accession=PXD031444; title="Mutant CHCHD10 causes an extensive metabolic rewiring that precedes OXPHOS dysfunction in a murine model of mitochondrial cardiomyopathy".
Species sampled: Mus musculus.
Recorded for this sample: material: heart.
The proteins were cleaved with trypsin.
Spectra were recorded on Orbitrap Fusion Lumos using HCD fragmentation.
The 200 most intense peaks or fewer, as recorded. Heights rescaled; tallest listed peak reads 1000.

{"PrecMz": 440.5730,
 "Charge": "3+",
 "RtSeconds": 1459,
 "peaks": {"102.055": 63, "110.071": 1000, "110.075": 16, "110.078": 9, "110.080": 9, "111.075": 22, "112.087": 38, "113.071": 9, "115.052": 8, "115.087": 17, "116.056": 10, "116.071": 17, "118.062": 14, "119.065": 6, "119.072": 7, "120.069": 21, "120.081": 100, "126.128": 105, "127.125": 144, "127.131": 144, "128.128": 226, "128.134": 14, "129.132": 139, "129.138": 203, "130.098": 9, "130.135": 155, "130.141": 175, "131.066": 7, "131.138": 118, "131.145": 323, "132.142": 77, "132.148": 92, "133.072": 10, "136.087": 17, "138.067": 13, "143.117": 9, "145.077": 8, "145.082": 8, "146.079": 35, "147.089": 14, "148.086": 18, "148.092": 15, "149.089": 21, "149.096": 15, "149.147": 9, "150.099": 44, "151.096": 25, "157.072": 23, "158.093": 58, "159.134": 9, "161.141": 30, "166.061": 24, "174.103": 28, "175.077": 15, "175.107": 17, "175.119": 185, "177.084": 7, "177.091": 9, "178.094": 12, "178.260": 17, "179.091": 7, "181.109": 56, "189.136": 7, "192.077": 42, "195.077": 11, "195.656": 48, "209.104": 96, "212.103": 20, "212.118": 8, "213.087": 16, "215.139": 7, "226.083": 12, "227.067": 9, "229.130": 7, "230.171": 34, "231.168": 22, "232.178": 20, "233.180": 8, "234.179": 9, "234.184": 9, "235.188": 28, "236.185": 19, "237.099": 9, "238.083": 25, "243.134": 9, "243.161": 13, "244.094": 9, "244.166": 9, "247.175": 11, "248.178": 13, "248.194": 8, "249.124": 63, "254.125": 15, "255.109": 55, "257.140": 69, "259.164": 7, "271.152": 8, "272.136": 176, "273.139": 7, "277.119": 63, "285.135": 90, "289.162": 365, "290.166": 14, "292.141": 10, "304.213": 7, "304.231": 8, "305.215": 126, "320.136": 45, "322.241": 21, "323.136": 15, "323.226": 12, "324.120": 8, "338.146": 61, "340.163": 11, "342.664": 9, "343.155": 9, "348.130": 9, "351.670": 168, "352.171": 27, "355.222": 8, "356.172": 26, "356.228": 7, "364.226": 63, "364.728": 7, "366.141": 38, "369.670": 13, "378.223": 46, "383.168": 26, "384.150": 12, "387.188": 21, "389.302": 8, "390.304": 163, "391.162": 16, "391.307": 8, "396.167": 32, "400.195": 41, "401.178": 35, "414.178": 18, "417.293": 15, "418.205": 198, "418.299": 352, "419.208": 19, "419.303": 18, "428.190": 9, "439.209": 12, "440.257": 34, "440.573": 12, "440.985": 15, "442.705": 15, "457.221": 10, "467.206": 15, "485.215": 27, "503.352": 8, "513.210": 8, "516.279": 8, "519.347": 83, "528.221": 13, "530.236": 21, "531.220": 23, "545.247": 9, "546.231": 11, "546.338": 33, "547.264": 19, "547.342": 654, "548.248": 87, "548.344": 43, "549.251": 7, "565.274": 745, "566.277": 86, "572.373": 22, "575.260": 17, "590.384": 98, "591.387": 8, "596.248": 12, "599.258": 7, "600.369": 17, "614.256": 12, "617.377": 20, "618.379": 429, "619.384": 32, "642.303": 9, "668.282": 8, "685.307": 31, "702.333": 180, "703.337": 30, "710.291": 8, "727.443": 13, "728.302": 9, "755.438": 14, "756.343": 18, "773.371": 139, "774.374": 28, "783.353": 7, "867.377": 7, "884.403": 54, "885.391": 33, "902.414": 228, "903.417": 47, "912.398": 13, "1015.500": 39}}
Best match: [TMTpro]-IEAHFENR [99%]
PTMs: a TMTpro tag on the N-terminus
Formula: C52[13C]7H91N15[15N]2O17
Calculated mass: 1318.6954 Da
Error: +1.3 ppm
Bonds covered: 7 of 7
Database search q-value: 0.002
Protein match: Troponin T, cardiac muscle (Tnnt2, P50752)
Measured neutral mass: 1318.697 Da
Specificity: one end was not made by the enzyme
Identified fragments: 110.071 [imm H], 565.274 [y4], 547.342 [b2], 618.379 [b3], 289.162 [y2], 418.299 [b1], 131.145 [reporter], 902.414 [y7], 128.128 [reporter], 129.138 [reporter], 418.205 [y3], 175.119 [y1], 702.333 [y5], 272.136 [y2-NH3], 130.141 [reporter], 351.670 [y5^2], 390.304 [a1], 130.135 [reporter], 127.131 [reporter], 127.125 [reporter], 129.132 [reporter], 773.371 [y6], 305.215 [whole tag], 131.138 [reporter], 126.128 [reporter], 120.081 [imm F], 590.384 [a3], 209.104 [int AH], 132.148 [reporter], 285.135 [int HF], 548.248 [y4-NH3], 566.277 [y4 13C], 519.347 [a2], 132.142 [reporter], 257.140 [int HF-CO], 249.124 [int FE-CO], 277.119 [int FE], 102.055 [imm E], 338.146 [int EAH], 158.093 [y1-NH3], 181.109 [int AH-CO], 884.403 [y7-H2O], 903.417 [y7 13C], 378.223 [b4^2], 320.136 [int EAH-H2O], 548.344 [b2 13C], 400.195 [y3-H2O], 112.087 [imm R-NH3], 401.178 [y3-NH3], 885.391 [y7-NH3], 619.384 [b3 13C], 396.167 [int HFE-H2O], 685.307 [y5-NH3], 703.337 [y5 13C], 774.374 [y6 13C], 485.215 [int EAHF], 352.171 [y5^2 13C], 356.172 [int AHF], 387.188 [y6^2], 419.208 [y3 13C], 547.264 [y4-H2O], 756.343 [y6-NH3], 419.303 [b1 13C], 414.178 [int HFE], 600.369 [b3-H2O], 391.162 [int FEN], 442.705 [y7-H2O^2], 128.134 [reporter], 290.166 [y2 13C], 755.438 [b4], 727.443 [a4], 528.221 [int HFEN], 226.083 [int EN-H2O], 440.573 [precursor^3], 342.664 [y5-H2O^2], 244.094 [int EN], 343.155 [y5-NH3^2], 591.387 [a3 13C], 391.307 [a1 13C], 271.152 [y2-H2O], 516.279 [b6^2], 549.251 [y4-NH3 13C], 273.139 [y2-NH3 13C]